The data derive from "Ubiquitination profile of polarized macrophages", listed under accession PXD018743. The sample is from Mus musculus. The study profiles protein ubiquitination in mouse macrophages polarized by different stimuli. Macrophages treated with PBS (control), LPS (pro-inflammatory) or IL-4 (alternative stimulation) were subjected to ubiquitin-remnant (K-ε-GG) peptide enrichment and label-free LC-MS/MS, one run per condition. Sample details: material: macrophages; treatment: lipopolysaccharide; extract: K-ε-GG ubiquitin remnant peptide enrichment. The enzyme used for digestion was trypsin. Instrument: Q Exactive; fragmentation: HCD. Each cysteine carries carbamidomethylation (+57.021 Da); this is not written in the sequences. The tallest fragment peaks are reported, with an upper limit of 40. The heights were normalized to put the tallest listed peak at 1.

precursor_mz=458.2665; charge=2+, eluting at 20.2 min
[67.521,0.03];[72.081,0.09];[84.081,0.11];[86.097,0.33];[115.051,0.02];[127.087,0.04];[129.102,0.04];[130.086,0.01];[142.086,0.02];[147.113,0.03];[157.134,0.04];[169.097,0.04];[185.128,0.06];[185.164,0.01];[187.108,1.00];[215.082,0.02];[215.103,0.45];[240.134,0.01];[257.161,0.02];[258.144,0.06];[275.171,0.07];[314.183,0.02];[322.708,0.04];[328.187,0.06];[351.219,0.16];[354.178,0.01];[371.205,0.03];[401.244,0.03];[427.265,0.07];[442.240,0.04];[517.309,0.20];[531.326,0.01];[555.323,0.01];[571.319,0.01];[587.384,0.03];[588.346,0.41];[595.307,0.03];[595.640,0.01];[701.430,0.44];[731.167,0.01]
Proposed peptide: DVLAK[+114.0429]QK
Probability: 99%
Alternatives: nothing close
Formula: C39H70N12O13
Matched intensity: 91%
Protein match: Coagulation factor XIII A chain (F13a1, Q8BH61)
Taxon: Mus musculus
Peak assignments: a2 at 187.108, b2 at 215.103, y5 at 701.430, y4 at 588.346, Imm-L/I at 86.097, y3 at 517.309, y5^2 at 351.219, Imm-K-NH3 at 84.081, Imm-V at 72.081, y2 at 275.171, int(LAK[+114.0429]) at 427.265, b3 at 328.187, int(LA) at 185.128, y2-NH3 at 258.144, int(AK[+114.0429]Q) at 442.240, y1-H2O at 129.102, int(LA-CO) at 157.134, int(K[+114.0429]Q) at 371.205, y1 at 147.113, y2-H2O at 257.161, int(AK[+114.0429]) at 314.183, int(LAK[+114.0429]Q) at 555.323, y4-NH3 at 571.319, y1-NH3 at 130.086